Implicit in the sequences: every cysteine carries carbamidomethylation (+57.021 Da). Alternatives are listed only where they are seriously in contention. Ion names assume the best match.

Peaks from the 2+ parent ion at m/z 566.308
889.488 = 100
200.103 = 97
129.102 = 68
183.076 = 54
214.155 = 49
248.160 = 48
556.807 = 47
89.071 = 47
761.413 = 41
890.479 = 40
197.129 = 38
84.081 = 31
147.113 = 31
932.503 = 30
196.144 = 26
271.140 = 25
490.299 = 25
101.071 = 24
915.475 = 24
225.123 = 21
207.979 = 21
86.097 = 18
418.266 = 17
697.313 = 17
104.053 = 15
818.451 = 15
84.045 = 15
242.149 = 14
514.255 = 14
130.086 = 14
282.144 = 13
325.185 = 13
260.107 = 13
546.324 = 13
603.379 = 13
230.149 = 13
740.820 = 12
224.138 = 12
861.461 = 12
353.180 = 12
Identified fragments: 147.113 = y1 +K, 248.160 = y2 +T, 490.299 = y4 +AK[Carbamyl], 603.379 = y5 +I, 861.461 = y7 +EE, 932.503 = y8 +A, 200.103 = b2 +AQ, 271.140 = b3 +A, 129.102 = y1-18, 130.086 = y1-17, 230.149 = y2-18, 915.475 = y8-17, 183.076 = b2-17, 84.045 = immonium E-18, 84.081 = immonium K-17, 86.097 = immonium L/I, 101.071 = immonium Q
Leading candidate: AQAEEIAK[Carbamyl]TK, probability 90%
PTMs: carbamylation on K8 | Elemental formula: C47H82N14O18 | Theoretical neutral mass: 1130.5932 Da | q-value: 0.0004

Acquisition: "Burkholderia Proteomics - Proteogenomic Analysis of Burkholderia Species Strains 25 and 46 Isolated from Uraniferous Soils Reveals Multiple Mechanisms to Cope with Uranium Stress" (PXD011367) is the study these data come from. Organism(s): Burkholderia sp. H5.7(2011). The sample: strain: SRS-46; genome: SAMN08567954; material: cells; treatment: untreated (no uranium); dose: 0 µM uranium; time: 1 day; medium: 4 M medium with 0.04% yeast extract. Proteins were cut into peptides with trypsin. Instrument | Q Exactive.